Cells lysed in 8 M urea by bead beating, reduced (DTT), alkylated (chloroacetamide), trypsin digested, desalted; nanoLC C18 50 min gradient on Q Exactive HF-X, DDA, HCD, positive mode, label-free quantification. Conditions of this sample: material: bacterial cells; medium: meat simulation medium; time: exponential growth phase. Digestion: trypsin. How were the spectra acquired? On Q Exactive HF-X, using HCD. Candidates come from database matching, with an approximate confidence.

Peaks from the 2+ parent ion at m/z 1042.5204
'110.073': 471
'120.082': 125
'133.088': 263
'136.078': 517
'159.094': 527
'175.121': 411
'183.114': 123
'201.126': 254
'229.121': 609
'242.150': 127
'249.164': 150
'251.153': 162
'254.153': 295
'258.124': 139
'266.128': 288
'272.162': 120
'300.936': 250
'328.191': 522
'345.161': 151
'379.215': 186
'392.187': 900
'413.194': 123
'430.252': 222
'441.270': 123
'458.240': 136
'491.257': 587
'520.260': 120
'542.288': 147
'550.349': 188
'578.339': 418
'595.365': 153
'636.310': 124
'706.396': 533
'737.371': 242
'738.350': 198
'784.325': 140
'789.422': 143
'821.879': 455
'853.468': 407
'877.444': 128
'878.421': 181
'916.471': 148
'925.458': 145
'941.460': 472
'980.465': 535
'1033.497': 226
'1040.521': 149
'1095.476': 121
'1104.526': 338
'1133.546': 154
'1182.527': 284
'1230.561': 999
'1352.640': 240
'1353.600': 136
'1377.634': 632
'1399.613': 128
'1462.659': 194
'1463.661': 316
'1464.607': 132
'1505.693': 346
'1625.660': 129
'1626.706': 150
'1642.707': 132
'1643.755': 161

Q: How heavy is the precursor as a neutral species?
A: Applying (m/z − 1.00728) × 2 yields 2083.026 Da.

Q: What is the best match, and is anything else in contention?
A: DLYVIQGISDPVNDNFM[Oxidation]K (confidence 98%)

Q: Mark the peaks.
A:
| m/z | ion |
|---|---|
| 980.47 | y8 |
| 1182.53 | y10 |
| 1352.64 | y12 |
| 229.12 | b2 |
| 392.19 | b3 |
| 491.26 | b4 |
| 789.42 | b7 |
| 1463.66 | y13-NH3 |
| 201.13 | a2 |
| 120.08 | imm(F) |
| 136.08 | imm(Y) |
Likely co-fragmented peptide: DLVLHQFPTYMSAEFER, 2+, precursor 1042.00. Ions: y1 175.12, b3 328.19, b5 578.34, b6 706.40, y6 738.35, b7 853.47, y10 1230.56, y11 1377.63, y12 1505.69